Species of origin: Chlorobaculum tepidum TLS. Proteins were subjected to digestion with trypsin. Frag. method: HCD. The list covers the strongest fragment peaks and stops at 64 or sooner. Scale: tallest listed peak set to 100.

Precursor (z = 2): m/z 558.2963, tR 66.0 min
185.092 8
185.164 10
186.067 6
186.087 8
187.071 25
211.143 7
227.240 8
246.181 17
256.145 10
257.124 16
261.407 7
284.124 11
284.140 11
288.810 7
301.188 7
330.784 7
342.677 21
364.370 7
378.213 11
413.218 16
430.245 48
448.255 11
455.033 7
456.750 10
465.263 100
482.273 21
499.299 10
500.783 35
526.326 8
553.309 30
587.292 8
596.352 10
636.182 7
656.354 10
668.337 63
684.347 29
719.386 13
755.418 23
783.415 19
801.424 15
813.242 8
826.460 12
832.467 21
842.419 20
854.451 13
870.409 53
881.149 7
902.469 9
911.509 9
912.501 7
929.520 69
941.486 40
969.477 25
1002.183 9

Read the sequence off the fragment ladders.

With a charge of 2+, the precursor at m/z 558.2963 amounts to 1114.578 Da as a neutral molecule.

y ions: C-terminus first, starting mass water plus a proton (19.018):
y2 246.181: +227.163 = a gap that could be K + V
y(n) 448.255: +202.074 = a gap that could be A + M, or C + V, or D + S
y(n) 719.386: +271.131 = a gap that could be D + R
y(n) 832.467: +113.081 = L/I
y(n) 929.520: +97.053 = P
From the final y ion to the full peptide (MH+): 186.07 = a gap that could be W, or A + D, or E + G

In the b series, reading runs from the N-terminus and begins at a proton (1.007):
b(n) 187.071: +186.064 = a gap that could be W, or A + D, or E + G
b(n) 284.124: +97.053 = P
b(n) 553.309: +269.185 = a gap that could be L/I + R
b(n) 668.337: +115.028 = D
b(n) 870.409: +202.072 = a gap that could be A + M, or C + V, or D + S
b(n) 969.477: +99.068 = V
Beyond the last b ion, up to the whole peptide (MH+, less water): 128.10 = K

b 553.309 plus y 719.386 differs from the neutral mass plus two protons by 156.10 = R

Putting the steps together: [186.064 Da]PLRD[202.072 Da]VK. This is not a full sequence. Mass does not tell L from I, so L stands for either.

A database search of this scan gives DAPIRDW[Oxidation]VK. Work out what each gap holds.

DA weighs 186.064, for the gap of 186.064.
W[Oxidation] weighs 202.074, for the gap of 202.072.
Peptide mass: 1114.577 Da (calculated).

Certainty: probable, 90%
Fragment annotation: b_2 at 187.071, int(PI) at 211.143, y_2 at 246.181, b_3 at 284.124, y_3-H2O at 430.245, y_3 at 448.255, y_7-NH3++ at 456.750, y_7++ at 465.263, int(PIRD) at 482.273, y_8++ at 500.783, b_5 at 553.309, int(IRDW[Oxidation]) at 587.292, b_6 at 668.337, int(PIRDW[Oxidation]) at 684.347, y_5 at 719.386, int(PIRDW[Oxidation]V) at 783.415, y_6 at 832.467, a_7 at 842.419, b_7 at 870.409, y_7-H2O at 911.509, y_7-NH3 at 912.501, y_7 at 929.520, a_8 at 941.486, b_8 at 969.477